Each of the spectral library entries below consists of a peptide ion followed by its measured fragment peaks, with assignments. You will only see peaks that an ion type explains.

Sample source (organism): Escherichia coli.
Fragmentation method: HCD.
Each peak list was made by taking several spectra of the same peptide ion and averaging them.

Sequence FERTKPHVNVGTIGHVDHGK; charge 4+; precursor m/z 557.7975
mz 186.124; abundance 68.1; ann y2-H2O | mz 204.135; abundance 52.4; ann y2 | mz 341.193; abundance 73.0; ann y3 | mz 346.677; abundance 43.9; ann y6(2+) | mz 375.188; abundance 31.5; ann y7(2+) |
mz 448.741; abundance 100.0; ann b7(2+) | mz 456.220; abundance 38.8; ann y4 | mz 498.276; abundance 61.2; ann b8(2+) | mz 502.252; abundance 29.3; ann y10-NH3(2+) | mz 553.295; abundance 74.6; ann precursor-H2O(4+) |
mz 553.545; abundance 77.2; ann precursor-NH3(4+) | mz 555.291; abundance 93.8; ann y5 | mz 604.831; abundance 31.3; ann b10(2+) | mz 630.000; abundance 54.3; ann b17(3+) | mz 633.342; abundance 45.0; ann b11(2+) |
mz 662.362; abundance 55.8; ann b5 | mz 674.860; abundance 55.3; ann b12-H2O(2+) | mz 683.865; abundance 87.7; ann b12(2+) | mz 692.350; abundance 31.4; ann y6 | mz 749.369; abundance 66.8; ann y7 |
mz 768.918; abundance 89.7; ann b14(2+) | mz 944.503; abundance 28.3; ann b17(2+) | mz 1020.525; abundance 24.6; ann y10
Certainty: high, 99%

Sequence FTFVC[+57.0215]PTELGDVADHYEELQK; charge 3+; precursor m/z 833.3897
mz 110.072; abundance 6.8; ann Imm-H | mz 120.081; abundance 100.0; ann Imm-F | mz 129.102; abundance 18.5; ann y1-H2O | mz 133.043; abundance 20.0; ann Imm-C(cam) | mz 136.076; abundance 6.2; ann Imm-Y |
mz 147.113; abundance 10.3; ann y1 | mz 199.108; abundance 7.0; ann int. PT | mz 219.150; abundance 23.0; ann int. FV-CO | mz 221.129; abundance 29.0; ann a2 | mz 231.114; abundance 33.2; ann b2-H2O |
mz 247.144; abundance 7.6; ann int. FV | mz 249.124; abundance 30.9; ann b2 | mz 257.162; abundance 6.6; ann y2-H2O | mz 258.145; abundance 10.1; ann y2-NH3 | mz 260.107; abundance 7.6; ann int. VC[+57.0215] |
mz 275.172; abundance 8.0; ann y2 | mz 310.141; abundance 8.9; ann int. PTE-H2O | mz 328.151; abundance 14.5; ann int. PTE | mz 359.139; abundance 6.5; ann int. C[+57.0215]PT | mz 378.182; abundance 54.7; ann b3-H2O |
mz 388.255; abundance 9.9; ann y3 | mz 396.192; abundance 14.4; ann b3 | mz 407.176; abundance 9.9; ann int. FVC[+57.0215] | mz 441.235; abundance 7.3; ann int. PTEL | mz 467.267; abundance 8.3; ann a4 |
mz 488.182; abundance 8.0; ann int. C[+57.0215]PTE | mz 495.260; abundance 5.8; ann b4 | mz 517.302; abundance 8.0; ann y4 | mz 613.286; abundance 9.6; ann int. PTELGD | mz 646.342; abundance 7.3; ann y5 |
mz 702.322; abundance 8.1; ann y12(2+) | mz 758.868; abundance 8.8; ann y13(2+) | mz 809.399; abundance 6.1; ann y6 | mz 823.391; abundance 5.7; ann y14(2+) | mz 865.392; abundance 6.0; ann y15-NH3(2+) |
mz 873.917; abundance 11.1; ann y15(2+) | mz 913.436; abundance 7.5; ann y16-H2O(2+) | mz 922.440; abundance 47.1; ann y16(2+) | mz 946.467; abundance 13.9; ann y7 | mz 993.448; abundance 8.1; ann y17-H2O(2+) |
mz 1002.455; abundance 24.0; ann y17(2+) | mz 1061.494; abundance 8.4; ann y8 | mz 1062.510; abundance 6.3; ann y8 13C | mz 1132.533; abundance 15.4; ann y9 | mz 1231.600; abundance 9.6; ann y10 |
mz 1403.651; abundance 20.0; ann y12 | mz 1516.744; abundance 7.3; ann y13
Certainty: high, 99%